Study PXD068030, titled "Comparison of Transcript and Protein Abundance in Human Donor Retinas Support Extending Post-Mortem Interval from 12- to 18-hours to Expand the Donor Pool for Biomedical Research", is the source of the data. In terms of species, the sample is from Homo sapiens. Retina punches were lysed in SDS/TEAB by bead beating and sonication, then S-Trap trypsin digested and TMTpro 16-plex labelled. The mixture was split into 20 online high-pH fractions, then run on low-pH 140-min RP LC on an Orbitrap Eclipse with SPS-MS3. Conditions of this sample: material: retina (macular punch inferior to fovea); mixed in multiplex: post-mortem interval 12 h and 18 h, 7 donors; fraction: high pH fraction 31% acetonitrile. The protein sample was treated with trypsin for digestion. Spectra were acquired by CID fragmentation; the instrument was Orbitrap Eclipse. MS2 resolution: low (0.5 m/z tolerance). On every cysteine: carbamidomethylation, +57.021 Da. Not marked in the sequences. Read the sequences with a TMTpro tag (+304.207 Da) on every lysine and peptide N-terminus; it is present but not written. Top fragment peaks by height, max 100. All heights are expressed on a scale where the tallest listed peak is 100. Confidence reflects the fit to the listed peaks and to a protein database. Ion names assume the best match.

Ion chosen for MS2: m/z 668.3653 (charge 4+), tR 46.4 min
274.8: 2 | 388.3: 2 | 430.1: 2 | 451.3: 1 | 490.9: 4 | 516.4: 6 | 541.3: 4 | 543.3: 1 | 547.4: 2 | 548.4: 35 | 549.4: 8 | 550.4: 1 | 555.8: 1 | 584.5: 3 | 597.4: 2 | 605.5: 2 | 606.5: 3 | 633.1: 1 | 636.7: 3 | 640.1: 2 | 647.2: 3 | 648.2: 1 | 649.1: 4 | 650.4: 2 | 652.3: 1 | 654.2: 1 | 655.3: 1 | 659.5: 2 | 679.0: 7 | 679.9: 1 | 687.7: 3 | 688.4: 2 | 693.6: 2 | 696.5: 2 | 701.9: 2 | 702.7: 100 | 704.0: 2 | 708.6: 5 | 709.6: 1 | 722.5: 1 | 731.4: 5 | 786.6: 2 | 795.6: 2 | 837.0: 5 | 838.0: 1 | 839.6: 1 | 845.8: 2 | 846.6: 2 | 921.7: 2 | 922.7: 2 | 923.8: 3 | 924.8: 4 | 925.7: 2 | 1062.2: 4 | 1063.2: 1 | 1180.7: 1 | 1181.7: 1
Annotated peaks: y2 548.4, y3^2 490.9, y4^2 541.3, y6^2 649.1, b3 693.6, b7^2 606.5, b9^2 731.4, b10^2 795.6, b12^2 1062.2, b8-H2O^2 679.0, y2 13C 549.4
Ranking: {"TTWCQETYSQTKPK": "99%"}
Mods: only the fixed ones | Molecular formula: C100[13C]21H191N23[15N]6O35S | Calculated monoisotopic mass: 2669.4305 Da | Intensity explained: 29% | Bonds covered: 7 of 13 | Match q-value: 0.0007 | Taxon: Homo sapiens | Precursor neutral mass: 2669.432 Da | Termini: one end was not made by the enzyme | Order not shown by the fragments: T1-W3, C4-T7, P13-K14